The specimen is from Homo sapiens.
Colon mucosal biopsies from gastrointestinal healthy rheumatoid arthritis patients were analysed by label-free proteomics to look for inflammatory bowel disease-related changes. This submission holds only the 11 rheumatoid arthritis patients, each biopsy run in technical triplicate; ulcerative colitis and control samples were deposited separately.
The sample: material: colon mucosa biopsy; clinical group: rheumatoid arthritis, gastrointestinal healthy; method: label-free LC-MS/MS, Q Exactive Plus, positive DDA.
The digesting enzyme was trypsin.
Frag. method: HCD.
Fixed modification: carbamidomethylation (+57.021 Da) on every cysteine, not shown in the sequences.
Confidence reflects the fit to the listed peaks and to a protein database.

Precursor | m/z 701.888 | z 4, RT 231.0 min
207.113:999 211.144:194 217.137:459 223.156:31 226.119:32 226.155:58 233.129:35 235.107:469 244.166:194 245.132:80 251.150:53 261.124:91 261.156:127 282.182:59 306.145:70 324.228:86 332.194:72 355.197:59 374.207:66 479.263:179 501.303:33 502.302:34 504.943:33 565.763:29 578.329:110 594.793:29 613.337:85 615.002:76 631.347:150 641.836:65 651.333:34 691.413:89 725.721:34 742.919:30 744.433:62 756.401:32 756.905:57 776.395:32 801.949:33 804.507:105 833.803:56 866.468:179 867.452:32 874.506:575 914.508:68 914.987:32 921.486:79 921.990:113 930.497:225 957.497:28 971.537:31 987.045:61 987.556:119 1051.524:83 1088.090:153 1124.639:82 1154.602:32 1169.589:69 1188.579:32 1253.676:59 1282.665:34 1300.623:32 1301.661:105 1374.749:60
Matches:
* SFAPILPHLAEEVFQHIPYIKEPK via the M+1 peak (good)
Chemical formula: C135H203N31O34 | Calculated mass: 2802.5109 Da | Explained intensity: 45% | Bond coverage: 7 of 23 | From protein: Isoleucine--tRNA ligase, mitochondrial (IARS2, Q9NSE4) | Position in protein: 833-856 | Taxon: Homo sapiens
Explained peaks:
244.166: y2+
501.303: y4+
874.506: y7+
1124.639: y9+
1088.090: y18++
725.721: y18+++
235.107: b2+
306.145: b3+
226.155: y2-H2O+
355.197: y3-H2O+
207.113: a2+
282.182: internal API
324.228: internal PIL
374.207: internal IPY
502.302: internal PYIK
631.347: internal PYIKE